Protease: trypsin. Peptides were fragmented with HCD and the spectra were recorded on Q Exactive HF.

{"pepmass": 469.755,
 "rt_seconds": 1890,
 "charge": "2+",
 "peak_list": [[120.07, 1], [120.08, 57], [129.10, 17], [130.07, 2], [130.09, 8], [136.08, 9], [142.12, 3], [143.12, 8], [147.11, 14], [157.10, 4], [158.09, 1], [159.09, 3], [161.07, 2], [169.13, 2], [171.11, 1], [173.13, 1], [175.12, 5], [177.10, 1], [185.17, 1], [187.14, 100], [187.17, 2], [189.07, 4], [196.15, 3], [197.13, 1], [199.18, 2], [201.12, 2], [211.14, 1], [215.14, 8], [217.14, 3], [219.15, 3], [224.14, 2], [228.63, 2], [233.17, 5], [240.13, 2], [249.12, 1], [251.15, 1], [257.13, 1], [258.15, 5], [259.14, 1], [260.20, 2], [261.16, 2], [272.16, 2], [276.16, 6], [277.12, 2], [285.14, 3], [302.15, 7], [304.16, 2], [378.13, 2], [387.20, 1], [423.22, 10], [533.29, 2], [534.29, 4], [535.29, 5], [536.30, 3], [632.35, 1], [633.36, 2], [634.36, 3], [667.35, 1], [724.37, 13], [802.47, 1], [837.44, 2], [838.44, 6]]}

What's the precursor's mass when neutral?
Evaluating 2 × (m/z − 1.00728) gives 937.495 Da.

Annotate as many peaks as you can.
147.11 y1+ +K, 276.16 y2+ +E, 423.22 y3+ +F, 667.35 y5+ +MI, 724.37 y6+ +G, 215.14 b2+ +TL, 272.16 b3+ +G, 129.10 y1-H2O+, 130.09 y1-NH3+, 258.15 y2-H2O+, 197.13 b2-H2O+, 187.14 a2+, 143.12 internal LG-CO, 161.07 internal GM-CO, 171.11 internal LG, 189.07 internal GM, 233.17 internal IF-CO, 249.12 internal FE-CO, 261.16 internal IF, 277.12 internal FE, 302.15 internal LGM, 120.08 imm(F)

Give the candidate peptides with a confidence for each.
TLGMIFEK 0.99

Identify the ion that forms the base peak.
The peak at m/z 187.14 comes from a2+, that is, the first 2 residues (TL), charge 1+, minus CO.

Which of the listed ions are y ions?
y1, y2, y3, y5 and y6.